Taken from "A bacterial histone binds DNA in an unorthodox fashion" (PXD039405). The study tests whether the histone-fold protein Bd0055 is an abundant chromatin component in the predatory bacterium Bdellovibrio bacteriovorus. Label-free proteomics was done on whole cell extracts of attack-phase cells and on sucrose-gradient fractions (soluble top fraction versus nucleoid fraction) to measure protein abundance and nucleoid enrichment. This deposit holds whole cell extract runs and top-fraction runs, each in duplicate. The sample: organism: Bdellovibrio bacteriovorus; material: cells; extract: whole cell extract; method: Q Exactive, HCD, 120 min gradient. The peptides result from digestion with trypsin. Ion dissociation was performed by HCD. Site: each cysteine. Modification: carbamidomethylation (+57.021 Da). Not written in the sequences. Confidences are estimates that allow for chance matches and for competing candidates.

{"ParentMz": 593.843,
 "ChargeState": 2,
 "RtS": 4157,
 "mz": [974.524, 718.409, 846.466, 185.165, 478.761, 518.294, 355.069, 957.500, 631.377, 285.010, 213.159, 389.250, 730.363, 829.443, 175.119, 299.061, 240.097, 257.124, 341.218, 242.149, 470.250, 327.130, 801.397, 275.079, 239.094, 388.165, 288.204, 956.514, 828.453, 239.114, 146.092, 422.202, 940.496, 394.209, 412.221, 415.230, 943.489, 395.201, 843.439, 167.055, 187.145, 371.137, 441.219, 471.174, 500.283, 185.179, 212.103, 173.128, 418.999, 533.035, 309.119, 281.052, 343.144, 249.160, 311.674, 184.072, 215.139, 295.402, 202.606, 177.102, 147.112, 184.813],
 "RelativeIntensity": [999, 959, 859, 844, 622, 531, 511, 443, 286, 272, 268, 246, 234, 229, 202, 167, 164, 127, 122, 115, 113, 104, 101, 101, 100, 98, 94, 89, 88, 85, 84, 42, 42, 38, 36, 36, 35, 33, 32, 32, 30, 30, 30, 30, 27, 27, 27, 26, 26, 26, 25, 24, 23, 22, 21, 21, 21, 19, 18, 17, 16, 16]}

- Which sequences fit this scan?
  #1 VIQQSIETIR | 99%

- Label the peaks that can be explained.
  175.119	y1
185.165	a2
187.145	TI-28 internal
213.159	b2
215.139	TI internal
242.149	IQ internal
257.124	QQ internal
288.204	y2
341.218	b3
389.250	y3
478.761	y8-18^2
500.283	y4-18
518.294	y4
631.377	y5
718.409	y6
828.453	y7-18
829.443	y7-17
846.466	y7
956.514	y8-18
957.500	y8-17
974.524	y8

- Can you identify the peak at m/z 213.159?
  You are looking at b2 at m/z 213.159, which corresponds to the first 2 residues (VI), charge 1+.

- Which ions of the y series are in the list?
  y1, y2, y3, y4, y5, y6, y7 and y8.